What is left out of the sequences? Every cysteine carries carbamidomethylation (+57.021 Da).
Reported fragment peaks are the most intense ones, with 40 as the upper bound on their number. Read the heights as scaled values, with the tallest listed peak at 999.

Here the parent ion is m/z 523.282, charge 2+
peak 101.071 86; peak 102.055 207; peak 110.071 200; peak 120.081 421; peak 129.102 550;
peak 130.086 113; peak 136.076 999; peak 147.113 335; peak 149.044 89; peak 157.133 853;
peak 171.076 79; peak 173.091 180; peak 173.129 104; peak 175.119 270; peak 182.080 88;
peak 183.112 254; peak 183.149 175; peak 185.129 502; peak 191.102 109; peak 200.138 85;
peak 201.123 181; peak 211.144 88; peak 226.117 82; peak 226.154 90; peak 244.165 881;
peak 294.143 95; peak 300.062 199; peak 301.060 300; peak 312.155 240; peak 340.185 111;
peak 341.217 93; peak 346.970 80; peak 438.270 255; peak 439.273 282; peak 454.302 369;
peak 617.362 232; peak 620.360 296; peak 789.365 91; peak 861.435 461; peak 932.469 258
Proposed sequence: LAEDYPLPK - very strong, 99%
Mods: none
Chemical formula: C49H76N10O15
Monoisotopic mass: 1044.5492 Da
Bond coverage: 6 of 8
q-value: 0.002
Neutral mass: 1044.549 Da
Residues the ladder does not order: E3-D4, P6-L7
What each peak is: imm. Y (136.076), y2 (244.165), a2 (157.133), y1-H2O (129.102), b2 (185.129), y7 (861.435), y4 (454.302), y1 (147.113), y8 (932.469), y5 (617.362), imm. E (102.055), internal-PL-CO (183.149), y1-NH3 (130.086), y2-H2O (226.154), internal-PL (211.144)

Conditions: The enzyme used for digestion was trypsin. Spectra were recorded on Q Exactive HF using HCD fragmentation.